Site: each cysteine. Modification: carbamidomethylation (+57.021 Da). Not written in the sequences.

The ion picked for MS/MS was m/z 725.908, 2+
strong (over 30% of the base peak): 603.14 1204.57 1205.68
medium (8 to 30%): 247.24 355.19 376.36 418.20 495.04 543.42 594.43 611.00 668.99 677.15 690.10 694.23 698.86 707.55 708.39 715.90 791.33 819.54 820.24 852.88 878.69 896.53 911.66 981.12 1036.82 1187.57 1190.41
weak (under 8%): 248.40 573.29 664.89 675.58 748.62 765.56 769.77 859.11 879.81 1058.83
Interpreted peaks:
* 765.56 = y7
* 878.69 = y8
* 1036.82 = y10
* 1204.57 = y12
* 603.14 = y12^2
* 247.24 = b2
* 573.29 = b6
* 1058.83 = b11
* 376.36 = y3-NH3
* 748.62 = y7-NH3
* 1187.57 = b12-H2O
* 879.81 = y8 iso1
Best candidate: VM[Oxidation]PAGTITGLTFVK (0.99)
Mods: oxidation on M2
Calculated monoisotopic mass: 1449.7901 Da
Share of listed intensity explained: 46%
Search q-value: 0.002
Protein match: Carbohydrate-binding module family 13 protein (M408DRAFT_321139, A0A0C2X1B9)
Location: 110-123
Observed mass: 1449.801 Da
Residues whose order the peaks leave open: V1-M2, P3-A4, G5-T6, T8-T11, F12-K14

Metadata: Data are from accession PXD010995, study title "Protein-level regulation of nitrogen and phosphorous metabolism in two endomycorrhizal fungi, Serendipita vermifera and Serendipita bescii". Organism: Serendipita vermifera MAFF 305830. The study characterises how two endomycorrhizal Serendipitaceae fungi, Serendipita vermifera and Serendipita bescii, respond at the protein level to nitrogen or phosphorus starvation in vitro. Each fungus was grown in control, nitrogen-starved and phosphorus-starved conditions in biological triplicate, and the culture supernatant proteome was profiled, mostly with duplicate injections. Experimental condition: method: 2D LC-MS/MS, LTQ Orbitrap. Digestion protease: trypsin. Expect fragment mass errors of up to 0.5 m/z.